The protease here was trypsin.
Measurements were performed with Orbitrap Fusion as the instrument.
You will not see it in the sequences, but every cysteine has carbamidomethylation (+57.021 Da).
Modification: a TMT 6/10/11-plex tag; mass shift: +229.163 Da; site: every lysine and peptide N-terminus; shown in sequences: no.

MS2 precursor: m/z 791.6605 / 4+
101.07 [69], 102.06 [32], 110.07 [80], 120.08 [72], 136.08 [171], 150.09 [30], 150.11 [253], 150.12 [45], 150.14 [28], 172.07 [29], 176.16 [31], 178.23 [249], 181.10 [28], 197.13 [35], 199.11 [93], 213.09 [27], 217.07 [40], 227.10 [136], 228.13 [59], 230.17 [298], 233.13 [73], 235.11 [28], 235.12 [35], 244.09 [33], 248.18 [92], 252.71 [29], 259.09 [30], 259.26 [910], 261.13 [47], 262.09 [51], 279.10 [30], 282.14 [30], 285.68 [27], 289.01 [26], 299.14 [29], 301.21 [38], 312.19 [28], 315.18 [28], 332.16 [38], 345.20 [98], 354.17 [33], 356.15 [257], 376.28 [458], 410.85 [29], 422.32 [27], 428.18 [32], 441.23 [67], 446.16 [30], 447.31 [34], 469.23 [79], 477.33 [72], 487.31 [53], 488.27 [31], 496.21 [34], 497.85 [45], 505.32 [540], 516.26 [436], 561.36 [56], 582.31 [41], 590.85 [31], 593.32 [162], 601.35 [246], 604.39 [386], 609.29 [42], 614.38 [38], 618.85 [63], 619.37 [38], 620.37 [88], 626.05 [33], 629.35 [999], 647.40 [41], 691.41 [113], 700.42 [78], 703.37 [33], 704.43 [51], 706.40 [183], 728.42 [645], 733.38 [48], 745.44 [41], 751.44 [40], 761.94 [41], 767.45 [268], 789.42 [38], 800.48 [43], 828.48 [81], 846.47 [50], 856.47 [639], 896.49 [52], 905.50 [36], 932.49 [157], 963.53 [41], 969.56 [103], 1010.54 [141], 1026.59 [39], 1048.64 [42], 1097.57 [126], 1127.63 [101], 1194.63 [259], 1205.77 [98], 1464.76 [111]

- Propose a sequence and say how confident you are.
  DGNIVQIGTPEEILM(ox)NPSNEYVEK
Match confidence: confident, 99%
Alternatives: nothing close

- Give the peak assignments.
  {"y1 +K": 376.28, "y2 +E": 505.32, "y3 +V": 604.39, "y4 +Y": 767.45, "y5 +E": 896.49, "y6 +N": 1010.54, "y7 +S": 1097.57, "y8 +P": 1194.63, "b1 +D": 345.20, "b3 +GN": 516.26, "b4 +I": 629.35, "b5 +V": 728.42, "b6 +Q": 856.47, "b7 +I": 969.56, "b9 +GT": 1127.63, "y2-H2O": 487.31, "b12-H2O": 1464.76, "a3": 488.27, "a4": 601.35, "a5": 700.42, "a6": 828.48, "internal GN": 172.07, "internal TP-H2O": 181.10, "internal TP": 199.11, "internal PE": 227.10, "internal NI": 228.13, "internal NE": 244.09, "internal EE": 259.09, "internal LM(ox)": 261.13, "internal M(ox)N": 262.09, "internal NPS": 299.14, "internal PEE": 356.15, "internal PSNE": 428.18, "internal PEEI": 469.23, "internal PEEIL": 582.31, "Imm-Q": 101.07, "Imm-E": 102.06, "Imm-Y": 136.08, "whole tag": 230.17}